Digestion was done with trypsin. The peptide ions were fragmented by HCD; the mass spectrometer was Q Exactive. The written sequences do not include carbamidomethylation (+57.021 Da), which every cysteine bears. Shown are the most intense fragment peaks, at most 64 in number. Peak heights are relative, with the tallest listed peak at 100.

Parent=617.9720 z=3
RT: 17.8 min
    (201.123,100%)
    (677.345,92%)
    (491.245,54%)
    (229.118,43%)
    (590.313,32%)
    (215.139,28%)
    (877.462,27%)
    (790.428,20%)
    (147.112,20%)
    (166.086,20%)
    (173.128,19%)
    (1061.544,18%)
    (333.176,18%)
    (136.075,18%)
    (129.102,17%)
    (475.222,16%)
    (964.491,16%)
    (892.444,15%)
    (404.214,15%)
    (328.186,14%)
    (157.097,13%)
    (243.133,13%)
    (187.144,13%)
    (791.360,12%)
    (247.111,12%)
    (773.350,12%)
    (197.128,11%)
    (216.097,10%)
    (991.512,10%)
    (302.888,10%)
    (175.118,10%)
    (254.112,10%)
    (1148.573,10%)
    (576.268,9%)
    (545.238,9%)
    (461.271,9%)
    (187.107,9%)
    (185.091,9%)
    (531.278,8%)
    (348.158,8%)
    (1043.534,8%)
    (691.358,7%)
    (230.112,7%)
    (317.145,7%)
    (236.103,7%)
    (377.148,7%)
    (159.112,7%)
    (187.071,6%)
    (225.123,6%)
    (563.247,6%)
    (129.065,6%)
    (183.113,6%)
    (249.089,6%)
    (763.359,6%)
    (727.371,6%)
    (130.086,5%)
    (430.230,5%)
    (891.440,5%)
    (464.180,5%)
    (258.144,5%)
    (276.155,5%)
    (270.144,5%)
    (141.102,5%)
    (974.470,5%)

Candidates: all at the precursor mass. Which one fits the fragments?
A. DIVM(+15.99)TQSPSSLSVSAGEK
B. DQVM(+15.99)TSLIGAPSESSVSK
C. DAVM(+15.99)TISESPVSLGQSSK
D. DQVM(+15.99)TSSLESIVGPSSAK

Answer: A

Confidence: almost certain
Fragment ions: 129.07 = AG internal; 129.10 = y1-H2O; 130.09 = y1-NH3; 147.11 = y1; 157.10 = SP-CO internal; 159.11 = SV-CO internal; 185.09 = SP internal; 187.07 = GE internal; 187.11 = SV internal; 201.12 = a2; 216.10 = QS internal; 229.12 = b2; 230.11 = TQ internal; 247.11 = VM(+15.99) internal; 249.09 = M(+15.99)T internal; 258.14 = y2-H2O; 276.16 = y2; 317.15 = TQS internal; 328.19 = b3; 333.18 = y3; 348.16 = VM(+15.99)T internal; 377.15 = M(+15.99)TQ internal; 404.21 = y4; 430.23 = y9-H2O++; 464.18 = M(+15.99)TQS internal; 475.22 = b4; 491.25 = y5; 531.28 = y11++; 576.27 = b5; 590.31 = y6; 677.35 = y7; 763.36 = a7; 773.35 = b7-H2O; 790.43 = y8; 791.36 = b7; 877.46 = y9; 964.49 = y10; 1043.53 = y11-H2O; 1061.54 = y11; 1148.57 = y12